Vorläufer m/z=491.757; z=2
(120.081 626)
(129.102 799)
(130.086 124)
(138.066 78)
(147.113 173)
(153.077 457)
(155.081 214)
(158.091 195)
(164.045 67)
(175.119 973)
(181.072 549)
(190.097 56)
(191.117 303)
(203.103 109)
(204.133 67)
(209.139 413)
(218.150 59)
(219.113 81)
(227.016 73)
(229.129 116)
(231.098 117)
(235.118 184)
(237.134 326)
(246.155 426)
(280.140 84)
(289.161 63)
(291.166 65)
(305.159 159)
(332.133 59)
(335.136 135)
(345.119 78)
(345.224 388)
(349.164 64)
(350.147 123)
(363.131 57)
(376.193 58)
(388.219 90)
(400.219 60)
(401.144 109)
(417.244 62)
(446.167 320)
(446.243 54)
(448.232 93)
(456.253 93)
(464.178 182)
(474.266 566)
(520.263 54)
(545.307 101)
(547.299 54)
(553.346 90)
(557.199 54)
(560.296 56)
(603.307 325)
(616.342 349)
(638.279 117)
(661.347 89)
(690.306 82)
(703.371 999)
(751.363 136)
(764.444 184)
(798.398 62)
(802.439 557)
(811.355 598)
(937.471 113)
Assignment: [Carbamyl]-HVSAQLER (0.90)
Molecular formula: C40H67N15O14
Bonds covered: 6 of 7
Source protein: Catenin delta-1 (CTNND1, O60716)
Residues whose order the peaks leave open: L6-E7
What each peak is: 153.077 a(1)+, 158.091 y(1)-NH3+, 175.119 y(1)+, 181.072 b(1)+, 280.140 b(2)+, 349.164 b(3)-H2O+, 400.219 y(3)-NH3+, 417.244 y(3)+, 545.307 y(4)+, 616.342 y(5)+, 661.347 b(6)-H2O+, 703.371 y(6)+, 802.439 y(7)+

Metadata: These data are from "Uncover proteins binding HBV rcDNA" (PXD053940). Material from Homo sapiens was analysed. Recorded for this sample: strain: HepG2-NTCP-K7; material: cell extract; time: 5 min; extract: streptavidin bead pull-down, urea elution. Cleavage enzyme: trypsin. Measured on Orbitrap Exploris 480 (HCD).